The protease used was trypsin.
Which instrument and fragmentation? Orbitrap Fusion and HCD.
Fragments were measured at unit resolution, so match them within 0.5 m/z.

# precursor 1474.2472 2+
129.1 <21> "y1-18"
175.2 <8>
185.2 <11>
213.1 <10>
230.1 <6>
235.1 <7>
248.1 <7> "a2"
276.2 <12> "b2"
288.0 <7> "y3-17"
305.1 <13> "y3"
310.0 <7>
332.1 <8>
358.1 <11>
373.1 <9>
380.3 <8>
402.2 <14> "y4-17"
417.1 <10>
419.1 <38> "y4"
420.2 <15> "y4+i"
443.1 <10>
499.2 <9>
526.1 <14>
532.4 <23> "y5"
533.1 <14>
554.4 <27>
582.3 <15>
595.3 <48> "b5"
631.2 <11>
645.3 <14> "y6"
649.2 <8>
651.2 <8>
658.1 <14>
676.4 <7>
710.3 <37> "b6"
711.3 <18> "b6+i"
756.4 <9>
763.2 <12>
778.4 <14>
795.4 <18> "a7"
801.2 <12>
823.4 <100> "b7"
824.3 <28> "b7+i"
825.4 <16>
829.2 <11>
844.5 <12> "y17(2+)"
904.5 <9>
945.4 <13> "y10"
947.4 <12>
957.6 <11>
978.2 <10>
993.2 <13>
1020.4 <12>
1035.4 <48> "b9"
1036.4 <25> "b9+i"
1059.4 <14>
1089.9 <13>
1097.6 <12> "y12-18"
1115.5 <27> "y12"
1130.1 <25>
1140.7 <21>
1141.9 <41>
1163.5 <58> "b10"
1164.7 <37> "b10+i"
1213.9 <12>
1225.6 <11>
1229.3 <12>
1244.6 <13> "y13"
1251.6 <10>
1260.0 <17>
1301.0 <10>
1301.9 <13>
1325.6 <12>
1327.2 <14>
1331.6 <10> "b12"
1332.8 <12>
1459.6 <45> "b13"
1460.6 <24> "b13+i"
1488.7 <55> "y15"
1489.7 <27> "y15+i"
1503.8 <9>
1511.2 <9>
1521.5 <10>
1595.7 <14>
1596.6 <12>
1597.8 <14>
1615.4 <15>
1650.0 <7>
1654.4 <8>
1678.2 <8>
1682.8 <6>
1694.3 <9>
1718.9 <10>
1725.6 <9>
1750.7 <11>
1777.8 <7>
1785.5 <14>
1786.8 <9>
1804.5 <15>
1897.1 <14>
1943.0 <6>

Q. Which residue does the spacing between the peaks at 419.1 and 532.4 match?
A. For a gap of 113.3, the match is leucine or isoleucine (L/I), with residue mass 113.1.

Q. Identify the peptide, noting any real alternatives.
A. KFFGDDLPDQPAQPFEGLGSGVIINASK, probability 99%

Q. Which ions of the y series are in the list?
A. y3, y4, y5, y6, y10, y12, y13, y15 and y17.

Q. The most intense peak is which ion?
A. For m/z 823.4, the assignment is b7: the first 7 residues (KFFGDDL), charge 1+.

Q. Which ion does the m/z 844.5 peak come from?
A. m/z: 844.5 | Ion: y17(2+) | Description: the last 17 residues (AQPFEGLGSGVIINASK), charge 2+